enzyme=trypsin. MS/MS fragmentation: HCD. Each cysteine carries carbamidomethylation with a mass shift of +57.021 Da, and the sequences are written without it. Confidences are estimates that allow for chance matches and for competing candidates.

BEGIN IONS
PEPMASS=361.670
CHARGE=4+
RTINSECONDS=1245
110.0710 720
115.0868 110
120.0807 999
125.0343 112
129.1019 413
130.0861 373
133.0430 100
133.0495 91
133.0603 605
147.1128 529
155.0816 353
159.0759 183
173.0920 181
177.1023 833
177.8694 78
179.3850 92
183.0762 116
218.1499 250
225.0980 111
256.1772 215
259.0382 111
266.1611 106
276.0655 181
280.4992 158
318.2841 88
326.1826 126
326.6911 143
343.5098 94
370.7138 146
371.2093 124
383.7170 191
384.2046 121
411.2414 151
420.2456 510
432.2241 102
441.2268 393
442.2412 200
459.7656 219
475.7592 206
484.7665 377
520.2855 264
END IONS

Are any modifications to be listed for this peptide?
None to report.

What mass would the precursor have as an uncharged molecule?
(m/z − 1.00728) × 4 = 1442.651 Da.

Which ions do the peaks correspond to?
147.1128: y(1); 442.2412: y(4); 370.7138: y(7)^2; 420.2456: y(8)^2; 280.4992: y(8)^3; 484.7665: y(9)^2; 520.2855: y(10)^2; 276.0655: b(2); 129.1019: y(1)-H2O; 130.0861: y(1)-NH3; 266.1611: y(2)-H2O; 177.1023: y(3)-H2O^2; 411.2414: y(8)-H2O^2; 475.7592: y(9)-H2O^2; 159.0759: int(AS); 225.0980: int(SH); 256.1772: int(VR); 110.0710: immonium H; 133.0430: immonium C(cam)

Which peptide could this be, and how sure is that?
DCEAEVRAAASHK, high

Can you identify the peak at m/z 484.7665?
m/z: 484.7665 | Ion: y(9)^2 | Description: the last 9 residues (EVRAAASHK), charge 2+

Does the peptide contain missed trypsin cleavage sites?
Missed cleavage count: 1; located after R7.